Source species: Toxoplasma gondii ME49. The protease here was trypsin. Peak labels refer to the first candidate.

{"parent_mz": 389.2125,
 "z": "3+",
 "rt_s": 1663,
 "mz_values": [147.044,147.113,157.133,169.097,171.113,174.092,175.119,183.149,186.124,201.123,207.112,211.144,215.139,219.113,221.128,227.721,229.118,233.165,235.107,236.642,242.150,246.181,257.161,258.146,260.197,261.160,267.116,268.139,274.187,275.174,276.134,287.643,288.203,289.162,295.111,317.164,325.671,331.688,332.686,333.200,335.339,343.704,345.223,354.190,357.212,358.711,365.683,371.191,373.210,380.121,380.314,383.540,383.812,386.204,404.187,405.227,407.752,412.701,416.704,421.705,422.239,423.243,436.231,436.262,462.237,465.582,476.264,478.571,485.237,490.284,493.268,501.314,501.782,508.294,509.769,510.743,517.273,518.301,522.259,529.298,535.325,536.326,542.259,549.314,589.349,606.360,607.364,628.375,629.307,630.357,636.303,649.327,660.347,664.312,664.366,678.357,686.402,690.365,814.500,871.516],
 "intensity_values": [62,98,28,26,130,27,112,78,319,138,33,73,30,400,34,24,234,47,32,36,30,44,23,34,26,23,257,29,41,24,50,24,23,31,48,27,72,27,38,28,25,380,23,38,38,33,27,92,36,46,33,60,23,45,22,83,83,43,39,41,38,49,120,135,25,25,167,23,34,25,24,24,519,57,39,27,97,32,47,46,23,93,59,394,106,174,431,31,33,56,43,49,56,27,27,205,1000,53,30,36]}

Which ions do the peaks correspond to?
686.40 [y6] | 501.78 [y9(2+)] | 343.70 [y6(2+)] | 267.12 [a2] | 476.26 [y4] | 436.26 [y8(2+)] | 175.12 [y1] | 589.35 [y5] | 407.75 [y7(2+)] | 405.23 [y3] | 383.54 [p-NH3(3+)] | 690.37 [b6] | 295.11 [b2] | 274.19 [y2] | 871.52 [y8] | 814.50 [y7] | 317.16 [internal MGK] | 493.27 [y9-NH3(2+)] | 257.16 [y2-NH3]

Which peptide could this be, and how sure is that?
YMGKPLAMVR (prob. 0.99)

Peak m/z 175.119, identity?
m/z 175.119 is assigned as y1, that is, the last residue (R), charge 1+.

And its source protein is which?
Splicing factor U2AF family SnRNP auxilary factor large subunit, RRM domain-containing protein (TGME49_319850, A0A125YLN8), residues 471 to 480.

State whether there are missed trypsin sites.
No.

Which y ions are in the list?
y1, y2, y3, y4, y5, y6, y7, y8 and y9.